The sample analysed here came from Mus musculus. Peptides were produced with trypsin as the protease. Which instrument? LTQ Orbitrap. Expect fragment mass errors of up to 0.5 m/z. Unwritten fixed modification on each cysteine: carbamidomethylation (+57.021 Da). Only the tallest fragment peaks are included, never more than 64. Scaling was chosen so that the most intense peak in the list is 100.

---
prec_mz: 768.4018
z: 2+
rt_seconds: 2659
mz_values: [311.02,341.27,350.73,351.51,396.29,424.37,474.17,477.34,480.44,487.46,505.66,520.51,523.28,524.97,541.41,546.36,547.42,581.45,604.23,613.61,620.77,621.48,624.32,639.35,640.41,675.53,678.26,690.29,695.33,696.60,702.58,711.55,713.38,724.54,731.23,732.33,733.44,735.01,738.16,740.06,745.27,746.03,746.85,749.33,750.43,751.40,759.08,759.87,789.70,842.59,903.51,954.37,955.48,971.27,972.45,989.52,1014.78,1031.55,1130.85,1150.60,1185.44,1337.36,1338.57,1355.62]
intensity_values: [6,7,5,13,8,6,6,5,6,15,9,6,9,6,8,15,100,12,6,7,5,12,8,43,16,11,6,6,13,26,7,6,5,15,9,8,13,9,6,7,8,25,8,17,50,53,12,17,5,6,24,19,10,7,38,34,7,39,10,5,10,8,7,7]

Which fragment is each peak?
y3 +GLR(+6.02): 351.51
y5 +PV: 547.42
y6 +Q: 675.53
y7 +N: 789.70
y8 +N: 903.51
y9 +Q: 1031.55
y10 +V: 1130.85
y11++ +F: 639.35
y13++ +GS: 711.55
y14++ +G: 740.06
b10: 989.52
b12 +PV: 1185.44
b14 +GL: 1355.62
b6-H2O: 487.46
b10-NH3: 972.45
a6: 477.34

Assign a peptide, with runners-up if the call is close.
GGGSFVQNNQPVGLR(+6.02) [99%]

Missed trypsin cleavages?
There are none.

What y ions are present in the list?
y3, y5, y6, y7, y8, y9, y10, y11, y13 and y14.